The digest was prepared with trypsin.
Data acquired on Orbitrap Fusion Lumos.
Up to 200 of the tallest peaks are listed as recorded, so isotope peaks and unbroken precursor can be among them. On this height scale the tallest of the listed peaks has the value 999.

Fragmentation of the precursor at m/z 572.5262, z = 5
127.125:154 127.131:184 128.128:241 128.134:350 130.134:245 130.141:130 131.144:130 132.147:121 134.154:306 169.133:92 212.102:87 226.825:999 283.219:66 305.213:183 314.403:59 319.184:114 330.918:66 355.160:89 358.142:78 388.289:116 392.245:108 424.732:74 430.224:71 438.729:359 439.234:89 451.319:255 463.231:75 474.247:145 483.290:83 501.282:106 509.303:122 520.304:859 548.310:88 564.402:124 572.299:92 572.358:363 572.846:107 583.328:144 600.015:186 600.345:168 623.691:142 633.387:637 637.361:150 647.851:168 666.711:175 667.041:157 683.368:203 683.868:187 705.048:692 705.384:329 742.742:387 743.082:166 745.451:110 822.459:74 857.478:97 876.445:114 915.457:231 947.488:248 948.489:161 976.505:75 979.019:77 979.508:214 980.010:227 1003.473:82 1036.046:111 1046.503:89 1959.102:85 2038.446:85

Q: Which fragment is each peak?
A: 451.319 [y1 +K[TMTpro]], 483.290 [y5(2+)], 583.328 [y7(2+) +AE], 647.851 [y8(2+) +E], 683.368 [y9(2+) +A], 600.015 [y10(3+) +K[TMTpro]], 623.691 [y11(3+) +A], 666.711 [y12(3+) +E], 705.048 [y13(3+) +D], 742.742 [y14(3+) +L], 392.245 [b1 +[TMTpro]-S], 520.304 [b2 +Q], 633.387 [b3 +I], 305.213 [tag ion], 127.125 [reporter], 127.131 [reporter], 128.128 [reporter], 128.134 [reporter], 130.134 [reporter], 130.141 [reporter], 131.144 [reporter], 132.147 [reporter], 134.154 [reporter], 600.345 [y10(3+) 13C], 667.041 [y12(3+) 13C], 683.868 [y9(2+) 13C], 705.384 [y13(3+) 13C], 743.082 [y14(3+) 13C]

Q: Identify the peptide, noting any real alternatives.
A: [TMTpro]-SQILDEAK[TMTpro]AEAEQERTK[TMTpro] [99%]

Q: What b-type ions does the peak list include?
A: b1, b2 and b3.